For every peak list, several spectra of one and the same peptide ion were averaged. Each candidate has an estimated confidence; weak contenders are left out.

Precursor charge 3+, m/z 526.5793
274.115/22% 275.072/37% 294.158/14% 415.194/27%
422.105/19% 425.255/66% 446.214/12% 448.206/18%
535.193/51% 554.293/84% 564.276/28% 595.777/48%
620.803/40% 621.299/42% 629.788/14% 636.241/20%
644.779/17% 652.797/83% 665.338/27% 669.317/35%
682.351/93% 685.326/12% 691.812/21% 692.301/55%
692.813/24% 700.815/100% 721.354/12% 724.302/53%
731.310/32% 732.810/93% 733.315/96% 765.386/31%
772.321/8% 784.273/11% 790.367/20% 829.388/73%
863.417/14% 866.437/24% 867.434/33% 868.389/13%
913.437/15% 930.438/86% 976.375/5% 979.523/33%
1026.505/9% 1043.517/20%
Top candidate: IC(cam)NM(ox)LTM(ox)QELHR
Match confidence: 99%
Formula: C63H108N20O21S3
Peak labels: 274.115 = b2, 275.072 = internal C(cam)N, 294.158 = y2-H2O, 415.194 = y6²⁺, 422.105 = internal C(cam)NM(ox), 425.255 = y3, 535.193 = b4, 554.293 = y4, 595.777 = y9²⁺, 620.803 = y10-CH4SO²⁺, 621.299 = y10-CH4SO²⁺+i, 652.797 = y10²⁺, 665.338 = y5-NH3, 682.351 = y5, 685.326 = b6-CH4SO, 700.815 = y11-CH4SO²⁺, 724.302 = y11-NH3²⁺, 731.310 = b6-H2O, 732.810 = y11²⁺, 733.315 = y11²⁺+i, 765.386 = y6-CH4SO, 829.388 = y6, 866.437 = y7-CH4SO, 930.438 = y7, 979.523 = y8-CH4SO, 1026.505 = y8-NH3, 1043.517 = y8

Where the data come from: The specimen is from Zea mays. Fragmentation = CID.